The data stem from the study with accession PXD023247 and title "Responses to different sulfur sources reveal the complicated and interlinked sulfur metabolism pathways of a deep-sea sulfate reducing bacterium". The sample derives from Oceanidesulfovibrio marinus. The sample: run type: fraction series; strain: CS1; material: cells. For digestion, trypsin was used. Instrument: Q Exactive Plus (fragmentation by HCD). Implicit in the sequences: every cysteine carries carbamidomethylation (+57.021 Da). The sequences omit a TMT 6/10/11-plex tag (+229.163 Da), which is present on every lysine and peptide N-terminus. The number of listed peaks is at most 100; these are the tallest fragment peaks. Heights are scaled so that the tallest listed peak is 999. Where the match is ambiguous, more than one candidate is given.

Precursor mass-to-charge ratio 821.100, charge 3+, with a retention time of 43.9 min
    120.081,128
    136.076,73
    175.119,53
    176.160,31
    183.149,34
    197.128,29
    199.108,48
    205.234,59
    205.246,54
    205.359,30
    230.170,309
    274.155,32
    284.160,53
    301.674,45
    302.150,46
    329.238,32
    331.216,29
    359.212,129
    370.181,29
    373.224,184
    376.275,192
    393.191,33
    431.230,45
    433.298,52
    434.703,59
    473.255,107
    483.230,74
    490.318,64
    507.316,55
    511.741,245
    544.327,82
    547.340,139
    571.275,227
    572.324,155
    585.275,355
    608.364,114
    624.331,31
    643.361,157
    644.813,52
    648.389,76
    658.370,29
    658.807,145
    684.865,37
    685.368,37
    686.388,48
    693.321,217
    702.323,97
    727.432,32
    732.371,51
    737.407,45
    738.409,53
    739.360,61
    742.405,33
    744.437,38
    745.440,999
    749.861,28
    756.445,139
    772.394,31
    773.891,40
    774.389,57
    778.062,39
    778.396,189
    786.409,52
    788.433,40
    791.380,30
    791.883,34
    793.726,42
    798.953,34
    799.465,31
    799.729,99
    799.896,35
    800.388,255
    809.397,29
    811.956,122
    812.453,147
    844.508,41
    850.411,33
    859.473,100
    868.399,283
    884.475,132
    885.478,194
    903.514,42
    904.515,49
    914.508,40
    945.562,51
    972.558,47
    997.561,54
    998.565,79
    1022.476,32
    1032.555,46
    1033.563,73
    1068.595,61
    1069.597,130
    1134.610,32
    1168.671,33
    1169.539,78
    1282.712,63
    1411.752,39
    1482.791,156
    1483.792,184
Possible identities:
1. AHADDEPGFFSLTVPTGGGK (0.99)
Calculated monoisotopic mass: 2460.2691 Da | Matched intensity: 48% | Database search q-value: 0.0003 | Precursor neutral mass: 2460.278 Da
Matched peaks:
mz,ion
745.440,y6
585.275,b9^2
230.170,cleaved tag
868.399,b6
800.388,b13-H2O^2
511.741,b8^2
693.321,b11-H2O^2
376.275,y1
373.224,y6^2
658.807,b10^2
547.340,y4
120.081,imm(F)
702.323,b11^2
1169.539,b9
648.389,y5
483.230,b7^2
490.318,y3
739.360,b5
434.703,b6^2
433.298,y2
945.562,y8
199.108,int PT
302.150,int PGF
844.508,y7
788.433,y14-H2O^2
1022.476,b8
727.432,y6-H2O
624.331,b4
197.128,int VP
809.397,b13^2
370.181,b5^2
749.861,b12-H2O^2